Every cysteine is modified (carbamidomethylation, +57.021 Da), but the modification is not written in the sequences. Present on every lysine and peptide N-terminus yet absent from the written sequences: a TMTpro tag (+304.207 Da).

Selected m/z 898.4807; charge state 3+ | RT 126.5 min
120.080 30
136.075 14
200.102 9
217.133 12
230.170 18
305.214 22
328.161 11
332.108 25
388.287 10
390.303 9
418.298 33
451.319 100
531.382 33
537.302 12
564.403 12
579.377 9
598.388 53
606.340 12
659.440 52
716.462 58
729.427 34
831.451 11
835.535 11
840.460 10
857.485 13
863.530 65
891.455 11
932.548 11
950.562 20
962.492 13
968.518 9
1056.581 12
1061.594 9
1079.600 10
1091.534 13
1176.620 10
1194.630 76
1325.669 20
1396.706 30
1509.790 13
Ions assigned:
m/z 451.319: y1
m/z 598.388: y2
m/z 729.427: y3
m/z 857.485: y4
m/z 1056.581: y6
m/z 418.298: b1
m/z 531.382: b2
m/z 659.440: b3
m/z 716.462: b4
m/z 863.530: b5
m/z 950.562: b6
m/z 1079.600: b7
m/z 1194.630: b8
m/z 1325.669: b9
m/z 1396.706: b10
m/z 1509.790: b11
m/z 840.460: y4-NH3
m/z 968.518: y5-NH3
m/z 932.548: b6-H2O
m/z 1061.594: b7-H2O
m/z 1176.620: b8-H2O
m/z 390.303: a1
m/z 835.535: a5
m/z 200.102: QA internal
m/z 328.161: QAQ internal
m/z 332.108: SED internal
m/z 120.080: Imm-F
m/z 305.214: cleaved tag
Peptide call: LLQGFSEDMAIQAQQMFK [very high]
PTMs: only the fixed ones | Elemental formula: C108[13C]14H195N25[15N]4O34S2 | Precursor mass error: -0.4 ppm | Cleavages seen: 16 of 17 | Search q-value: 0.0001 | Protein: Histone acetyltransferase type B catalytic subunit (Hat1, Q8BY71) | Protein's organism: Mus musculus

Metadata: Material from Mus musculus was analysed. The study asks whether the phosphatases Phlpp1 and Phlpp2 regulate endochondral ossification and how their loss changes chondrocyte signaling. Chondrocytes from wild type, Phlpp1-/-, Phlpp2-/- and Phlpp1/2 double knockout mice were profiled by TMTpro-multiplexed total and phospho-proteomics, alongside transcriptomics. Conditions of this sample: material: chondrocytes; extract: total protein (unenriched); fraction: 04. Proteins were proteolysed with trypsin. Analysis was carried out on Orbitrap Fusion Lumos.